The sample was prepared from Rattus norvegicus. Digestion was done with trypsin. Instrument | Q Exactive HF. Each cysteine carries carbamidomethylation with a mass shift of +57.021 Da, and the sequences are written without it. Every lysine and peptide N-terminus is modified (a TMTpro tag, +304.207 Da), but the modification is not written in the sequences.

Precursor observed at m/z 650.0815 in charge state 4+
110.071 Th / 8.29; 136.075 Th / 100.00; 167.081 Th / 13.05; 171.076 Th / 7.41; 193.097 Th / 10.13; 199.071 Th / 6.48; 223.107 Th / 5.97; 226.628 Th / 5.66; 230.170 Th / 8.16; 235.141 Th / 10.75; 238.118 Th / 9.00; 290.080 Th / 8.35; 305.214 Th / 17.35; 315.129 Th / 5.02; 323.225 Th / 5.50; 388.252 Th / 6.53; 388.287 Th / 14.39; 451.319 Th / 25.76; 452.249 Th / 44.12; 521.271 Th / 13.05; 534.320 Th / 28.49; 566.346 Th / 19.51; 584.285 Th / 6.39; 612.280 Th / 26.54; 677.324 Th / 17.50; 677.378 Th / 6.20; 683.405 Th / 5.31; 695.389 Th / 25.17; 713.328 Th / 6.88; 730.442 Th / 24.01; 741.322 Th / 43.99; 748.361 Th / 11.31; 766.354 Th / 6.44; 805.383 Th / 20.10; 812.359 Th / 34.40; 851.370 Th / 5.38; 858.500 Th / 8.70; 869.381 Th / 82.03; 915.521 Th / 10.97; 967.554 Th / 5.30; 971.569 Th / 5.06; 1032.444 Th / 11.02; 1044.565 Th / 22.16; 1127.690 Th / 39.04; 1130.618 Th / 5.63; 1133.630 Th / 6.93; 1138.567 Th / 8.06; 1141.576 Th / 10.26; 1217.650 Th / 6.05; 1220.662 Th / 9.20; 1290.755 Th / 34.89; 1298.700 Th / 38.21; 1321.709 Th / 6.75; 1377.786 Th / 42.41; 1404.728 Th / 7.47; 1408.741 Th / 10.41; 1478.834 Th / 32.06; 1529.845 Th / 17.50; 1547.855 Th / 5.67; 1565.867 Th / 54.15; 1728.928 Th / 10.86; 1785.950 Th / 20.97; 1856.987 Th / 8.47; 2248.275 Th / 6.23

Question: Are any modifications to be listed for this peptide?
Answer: Yes. Reportable: oxidation on M1.

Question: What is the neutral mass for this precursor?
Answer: That works out to 2596.297 Da: (m/z − 1.00728) × 4.

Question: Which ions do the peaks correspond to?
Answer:
  451.319 y1 +K
  566.346 y2 +D
  695.389 y3 +E
  1127.690 y4 +K
  1290.755 y5 +Y
  1377.786 y6 +S
  1478.834 y7 +T
  1565.867 y8 +S
  1728.928 y9 +Y
  1785.950 y10 +G
  1856.987 y11 +A
  452.249 b1 +M(ox)
  612.280 b2 +C
  741.322 b3 +E
  812.359 b4 +A
  869.381 b5 +G
  1032.444 b6 +Y
  677.378 y3-H2O
  1547.855 y8-H2O
  677.324 b3-CH4SO
  748.361 b4-CH4SO
  805.383 b5-CH4SO
  851.370 b5-H2O
  584.285 a2
  713.328 a3
  290.080 int(CE)
  683.405 int(SYK)
  136.075 imm Y
  305.214 cleaved tag

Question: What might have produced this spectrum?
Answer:
#1 M(ox)CEAGYSTSYKEDK (confidence 0.99)

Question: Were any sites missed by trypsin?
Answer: Total missed: 1 (after K11).